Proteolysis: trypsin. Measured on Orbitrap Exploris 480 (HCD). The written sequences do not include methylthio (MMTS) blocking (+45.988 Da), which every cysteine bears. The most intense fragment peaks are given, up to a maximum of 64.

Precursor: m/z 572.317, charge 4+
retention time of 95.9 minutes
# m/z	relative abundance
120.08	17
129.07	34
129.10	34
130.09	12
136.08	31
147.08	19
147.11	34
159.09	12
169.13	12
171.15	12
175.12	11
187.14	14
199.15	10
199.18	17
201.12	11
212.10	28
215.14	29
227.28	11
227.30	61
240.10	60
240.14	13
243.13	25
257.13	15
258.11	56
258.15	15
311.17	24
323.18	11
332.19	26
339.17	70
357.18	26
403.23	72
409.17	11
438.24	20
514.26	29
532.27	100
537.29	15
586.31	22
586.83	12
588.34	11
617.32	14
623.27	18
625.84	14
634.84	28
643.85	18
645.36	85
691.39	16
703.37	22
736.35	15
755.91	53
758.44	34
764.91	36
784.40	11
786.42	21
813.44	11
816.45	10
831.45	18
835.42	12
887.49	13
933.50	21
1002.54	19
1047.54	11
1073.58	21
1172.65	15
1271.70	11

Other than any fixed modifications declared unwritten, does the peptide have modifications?
Modifications to report: none.

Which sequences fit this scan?
EQVVAGTLHHLTLEILEAGQK (confidence 99%)

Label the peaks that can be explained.
m/z 147.11: y1
m/z 332.19: y3
m/z 403.23: y4
m/z 532.27: y5
m/z 645.36: y6
m/z 323.18: y6^2
m/z 758.44: y7
m/z 887.49: y8
m/z 258.11: b2
m/z 357.18: b3
m/z 643.85: b12^2
m/z 764.91: b14^2
m/z 129.10: y1-18
m/z 130.09: y1-17
m/z 258.15: y2-17
m/z 514.26: y5-18
m/z 240.10: b2-18
m/z 339.17: b3-18
m/z 438.24: b4-18
m/z 634.84: b12-18^2
m/z 691.39: b13-18^2
m/z 755.91: b14-18^2
m/z 129.07: internal AG
m/z 171.15: internal VV-28
m/z 187.14: internal TL-28
m/z 199.15: internal VV
m/z 215.14: internal TL
m/z 243.13: internal LE
m/z 257.13: internal AGQ

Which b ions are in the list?
b2, b3, b12 and b14.

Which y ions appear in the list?
y1, y3, y4, y5, y6, y7 and y8.

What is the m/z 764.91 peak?
The signal at m/z 764.91 corresponds to b14^2, namely the first 14 residues (EQVVAGTLHHLTLE), charge 2+.